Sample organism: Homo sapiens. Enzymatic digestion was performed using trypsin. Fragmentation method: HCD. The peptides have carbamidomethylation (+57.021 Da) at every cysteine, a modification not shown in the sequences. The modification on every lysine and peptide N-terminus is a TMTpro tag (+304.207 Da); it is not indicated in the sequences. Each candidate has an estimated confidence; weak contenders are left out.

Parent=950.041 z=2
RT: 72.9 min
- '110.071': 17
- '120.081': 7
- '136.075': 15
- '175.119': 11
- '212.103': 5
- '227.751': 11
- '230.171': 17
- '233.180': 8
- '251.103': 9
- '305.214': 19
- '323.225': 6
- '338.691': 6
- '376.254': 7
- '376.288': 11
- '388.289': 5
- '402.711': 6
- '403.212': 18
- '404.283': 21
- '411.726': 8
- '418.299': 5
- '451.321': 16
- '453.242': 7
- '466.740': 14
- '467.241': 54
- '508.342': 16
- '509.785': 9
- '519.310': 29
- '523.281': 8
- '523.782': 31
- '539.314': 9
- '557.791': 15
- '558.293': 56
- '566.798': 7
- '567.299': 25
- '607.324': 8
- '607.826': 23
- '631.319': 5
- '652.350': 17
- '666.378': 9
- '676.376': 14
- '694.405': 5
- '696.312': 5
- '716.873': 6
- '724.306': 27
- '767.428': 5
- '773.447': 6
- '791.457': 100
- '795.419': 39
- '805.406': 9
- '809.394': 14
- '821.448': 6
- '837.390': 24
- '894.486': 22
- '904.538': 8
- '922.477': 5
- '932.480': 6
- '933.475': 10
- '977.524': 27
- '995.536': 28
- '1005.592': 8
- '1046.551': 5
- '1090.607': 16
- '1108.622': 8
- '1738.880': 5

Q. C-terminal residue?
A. The residue is lysine (K).

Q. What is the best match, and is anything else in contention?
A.
- VDFEVTIPGEGK | very strong

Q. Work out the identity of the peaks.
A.
y1 451.321
y2 508.342
y4 694.405
y5 791.457
y6 904.538
y7 1005.592
b1 404.283
b2 519.310
b3 666.378
b4 795.419
b5 894.486
b6 995.536
b7 1108.622
y5-H2O 773.447
b6-H2O 977.524
b7-H2O 1090.607
a1 376.288
a4 767.428
immonium F 120.081
intact tag 305.214